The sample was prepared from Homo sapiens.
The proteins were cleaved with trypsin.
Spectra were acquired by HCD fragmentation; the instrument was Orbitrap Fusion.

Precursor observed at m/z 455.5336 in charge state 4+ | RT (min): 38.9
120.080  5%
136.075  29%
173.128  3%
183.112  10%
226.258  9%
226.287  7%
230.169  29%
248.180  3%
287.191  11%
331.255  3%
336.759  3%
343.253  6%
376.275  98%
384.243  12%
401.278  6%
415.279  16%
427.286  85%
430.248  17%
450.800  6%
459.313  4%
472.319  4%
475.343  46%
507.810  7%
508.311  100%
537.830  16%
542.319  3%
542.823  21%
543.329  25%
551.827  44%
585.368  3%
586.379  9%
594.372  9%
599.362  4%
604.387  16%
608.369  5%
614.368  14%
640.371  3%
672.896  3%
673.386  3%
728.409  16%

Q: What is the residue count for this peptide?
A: It has 10 residues.

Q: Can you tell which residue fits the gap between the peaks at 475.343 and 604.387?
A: Observed difference: 129.044. Matching residue: glutamate (E). Residue mass: 129.043.

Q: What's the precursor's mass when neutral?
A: From (m/z − 1.00728) × 4 we get 1818.105 Da.

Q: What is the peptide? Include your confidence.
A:
1) [TMT6plex]-K[TMT6plex]LEADSLEVK[TMT6plex] - 99%

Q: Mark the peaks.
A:
mz,ion
230.169,whole tag
376.275,y1
415.279,b3(2+)
450.800,b4(2+)
475.343,y2
508.311,b5(2+)
542.823,b6-18(2+)
543.329,b6-18(2+) isotope
551.827,b6(2+)
586.379,y3-18
599.362,b7-18(2+)
604.387,y3
608.369,b7(2+)
672.896,b8(2+)